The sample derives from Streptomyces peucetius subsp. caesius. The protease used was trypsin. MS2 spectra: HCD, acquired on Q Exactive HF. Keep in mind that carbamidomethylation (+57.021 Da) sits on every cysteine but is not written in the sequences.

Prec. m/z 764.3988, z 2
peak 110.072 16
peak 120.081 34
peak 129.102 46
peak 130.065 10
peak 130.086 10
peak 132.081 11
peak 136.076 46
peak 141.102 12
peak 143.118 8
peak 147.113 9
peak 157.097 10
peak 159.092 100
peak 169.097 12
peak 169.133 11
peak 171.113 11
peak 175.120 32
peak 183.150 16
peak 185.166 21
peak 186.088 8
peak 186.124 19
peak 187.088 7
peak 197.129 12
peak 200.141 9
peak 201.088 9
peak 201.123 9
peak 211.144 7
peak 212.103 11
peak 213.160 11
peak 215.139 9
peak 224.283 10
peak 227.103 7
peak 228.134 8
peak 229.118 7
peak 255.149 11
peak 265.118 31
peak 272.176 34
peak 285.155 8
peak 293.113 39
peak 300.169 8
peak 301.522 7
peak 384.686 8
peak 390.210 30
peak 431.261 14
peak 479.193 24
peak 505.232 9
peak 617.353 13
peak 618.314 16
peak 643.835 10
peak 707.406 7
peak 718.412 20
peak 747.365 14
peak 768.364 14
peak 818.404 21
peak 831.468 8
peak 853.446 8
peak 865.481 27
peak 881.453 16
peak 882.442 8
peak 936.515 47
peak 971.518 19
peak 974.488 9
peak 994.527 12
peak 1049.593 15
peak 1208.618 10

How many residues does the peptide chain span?
A total of 13 residues.

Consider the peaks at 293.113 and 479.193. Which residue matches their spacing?
Here the gap is 186.080, a match for tryptophan (W) with its residue mass of 186.079.

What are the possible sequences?
YEWIAFTSVNAVK (prob. 0.99)

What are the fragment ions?
imm F: 120.081
y1-H2O: 129.102
y1-NH3: 130.086
imm Y: 136.076
y1: 147.113
imm W: 159.092
a2: 265.118
internal-VNA: 285.155
b2: 293.113
y4: 431.261
b3: 479.193
y7: 718.412
y8: 865.481
y9: 936.515
y10: 1049.593

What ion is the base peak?
That peak, m/z 159.092, is imm W: the immonium ion of tryptophan.

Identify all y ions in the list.
y1, y4, y7, y8, y9 and y10.

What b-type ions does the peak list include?
b2 and b3.

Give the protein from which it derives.
uroporphyrinogen-III C-methyltransferase (OGH68_20800, A0ABY6I9I9), residues 328 to 340.